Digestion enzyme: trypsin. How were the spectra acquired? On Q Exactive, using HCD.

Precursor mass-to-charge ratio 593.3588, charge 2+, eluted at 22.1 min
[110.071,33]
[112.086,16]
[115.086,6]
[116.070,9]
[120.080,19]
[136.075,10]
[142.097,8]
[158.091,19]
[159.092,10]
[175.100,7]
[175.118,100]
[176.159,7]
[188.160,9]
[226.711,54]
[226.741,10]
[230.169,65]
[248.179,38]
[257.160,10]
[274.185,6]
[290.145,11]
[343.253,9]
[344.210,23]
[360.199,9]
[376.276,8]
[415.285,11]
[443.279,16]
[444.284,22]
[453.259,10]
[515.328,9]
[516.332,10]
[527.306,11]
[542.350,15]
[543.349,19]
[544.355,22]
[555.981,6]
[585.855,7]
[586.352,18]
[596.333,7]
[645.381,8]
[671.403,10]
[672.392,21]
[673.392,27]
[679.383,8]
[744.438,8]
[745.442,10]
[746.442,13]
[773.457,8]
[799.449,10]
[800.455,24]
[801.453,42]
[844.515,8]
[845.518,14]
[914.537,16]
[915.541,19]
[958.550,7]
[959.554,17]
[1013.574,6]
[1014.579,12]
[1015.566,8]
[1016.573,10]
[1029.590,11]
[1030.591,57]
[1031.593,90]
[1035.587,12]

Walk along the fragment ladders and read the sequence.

The neutral mass is 1184.703 Da for the 2+ precursor at m/z 593.3588.

The y ions, taken from the C-terminus, build up from water plus a proton (19.018):
y1 175.118: +156.100 = R
y2 274.185: +99.067 = V
y4 515.328: +241.143 = tentatively L/I + Q, order unknown
Subtracting the last y ion from MH+: 670.38 = a gap, left open

The b ions, taken from the N-terminus, build up from a proton (1.007):
b1 344.210: +343.203 = N with the terminal +229.16
b2 443.279: +99.069 = V
b3 542.350: +99.071 = V
b4 671.403: +129.053 = E
b5 799.449: +128.046 = Q
From the end of the b ladder to the whole peptide (MH+, less water): 368.25 = a gap, left open

The complement of y 274.185 lies 113.08 from b 799.449: L/I

The match is the peptide [+229.1629]-NVVEQLVR. Its calculated mass is 1184.708 Da. Telling L from I takes more than these masses.

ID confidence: high
Annotated peaks: y1 +R at 175.118; y2 +V at 274.185; y4 +QL at 515.328; b1 +[+229.1629]-N at 344.210; b2 +V at 443.279; b3 +V at 542.350; b4 +E at 671.403; b5 +Q at 799.449; y1-NH3 at 158.091; y2-NH3 at 257.160; a2 at 415.285; immonium R-NH3 at 112.086; cleaved tag at 230.169